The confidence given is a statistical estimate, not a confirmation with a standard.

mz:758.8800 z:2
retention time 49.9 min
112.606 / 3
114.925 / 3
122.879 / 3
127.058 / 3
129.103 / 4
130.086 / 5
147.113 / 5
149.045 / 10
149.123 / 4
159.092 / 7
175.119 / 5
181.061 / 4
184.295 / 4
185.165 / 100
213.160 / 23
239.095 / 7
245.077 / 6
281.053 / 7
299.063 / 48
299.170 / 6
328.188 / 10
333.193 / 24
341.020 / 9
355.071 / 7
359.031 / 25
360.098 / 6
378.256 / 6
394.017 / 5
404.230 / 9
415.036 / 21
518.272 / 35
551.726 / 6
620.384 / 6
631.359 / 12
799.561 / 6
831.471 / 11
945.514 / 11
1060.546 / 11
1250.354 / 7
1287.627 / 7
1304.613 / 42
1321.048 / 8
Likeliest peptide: IVDEDNSLLNAWK, good
Formula: C67H105N17O23 | Calculated mass: 1515.7569 Da | Precursor error: -7.6 ppm | From protein: Solute carrier family 35 member G2 (SLC35G2, Q8TBE7) | Measured neutral mass: 1515.745 Da
Peak annotations:
129.103,y1-H2O
130.086,y1-NH3
147.113,y1
159.092,immonium W
185.165,a2
213.160,b2
245.077,int DE
299.170,int LNA
328.188,b3
333.193,y2
404.230,y3
518.272,y4
631.359,y5
831.471,y7
945.514,y8
1060.546,y9
1304.613,y11

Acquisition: Sample: Homo sapiens. Fragmentation was carried out by HCD.